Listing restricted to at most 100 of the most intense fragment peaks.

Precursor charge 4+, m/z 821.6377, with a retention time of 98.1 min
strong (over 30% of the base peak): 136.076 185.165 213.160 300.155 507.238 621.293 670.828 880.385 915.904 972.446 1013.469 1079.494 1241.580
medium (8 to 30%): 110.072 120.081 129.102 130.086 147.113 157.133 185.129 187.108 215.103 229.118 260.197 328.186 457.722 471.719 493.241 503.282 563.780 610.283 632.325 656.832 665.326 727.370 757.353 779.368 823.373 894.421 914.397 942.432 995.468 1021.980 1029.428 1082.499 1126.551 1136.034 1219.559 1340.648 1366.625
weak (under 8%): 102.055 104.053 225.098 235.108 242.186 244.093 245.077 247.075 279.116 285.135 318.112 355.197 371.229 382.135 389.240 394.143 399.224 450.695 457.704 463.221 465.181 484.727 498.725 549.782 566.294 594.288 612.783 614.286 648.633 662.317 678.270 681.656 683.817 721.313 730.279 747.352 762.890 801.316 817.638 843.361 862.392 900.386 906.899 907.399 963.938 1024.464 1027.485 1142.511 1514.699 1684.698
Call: VLDEHANYALDVLADMFFHSTFDENELK (99%)
Matched intensity: 90% | Bond coverage: 24 of 27 | Taxon: Bacillus subtilis | Neutral mass: 3282.522 Da | Stretches of unproven order: V1-L2, E4-H5, D15-M16
Peak assignments:
y15++	915.904
b11++	621.293
y16++	972.446
b9	1013.469
b11	1241.580
y14++	880.385
b12++	670.828
a2	185.165
y18++	1079.494
imm Y	136.076
internal ALD	300.155
b2	213.160
b9++	507.238
b8	942.432
y2	260.197
y1	147.113
y9	1082.499
internal DV-CO	187.108
internal LD	229.118
imm H	110.072
y17++	1021.980
internal DV	215.103
y10	1219.559
b3	328.186
b12	1340.648
b7	779.368
b8++	471.719
y1-H2O	129.102
y19++	1136.034
imm F	120.081
b13++	727.370
internal AL-CO	157.133
y5	632.325
internal AL	185.129
b10	1126.551
y12++	757.353
b6	665.326
y7	894.421
b10++	563.780
y1-NH3	130.086
y4	503.282
y10++	610.283
y11	1366.625
y8	995.468
y6	747.352
imm M	104.053
internal ADM	318.112
b5	594.288
internal DM	247.075
internal ALDV	399.224
y26+++	1024.464
internal EN	244.093
y11++	683.817
y3-H2O	371.229
b12-NH3++	662.317
b14++	762.890
internal DEH	382.135
y15-NH3++	907.399
internal YA	235.108
internal FH	285.135
internal YALD	463.221
y3	389.240
internal ADMF	465.181
y2-H2O	242.186
internal DMF	394.143
y16+++	648.633
imm E	102.055
y16-NH3++	963.938
internal DE	245.077
y15-H2O++	906.899
a5	566.294
y17+++	681.656
internal MF	279.116
internal HS	225.098
b11-NH3++	612.783
b9-NH3++	498.725

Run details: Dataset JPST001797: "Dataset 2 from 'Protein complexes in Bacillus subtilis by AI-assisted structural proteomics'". Origin (species): Bacillus subtilis subsp. subtilis str. 168. Recorded for this sample: strain: 168; material: cell debris (insoluble fraction); treatment: in-cell crosslinking with DSSO; fraction: SCX 7, SEC 7. Digestion was done with trypsin. The measurements were made on Q Exactive HF.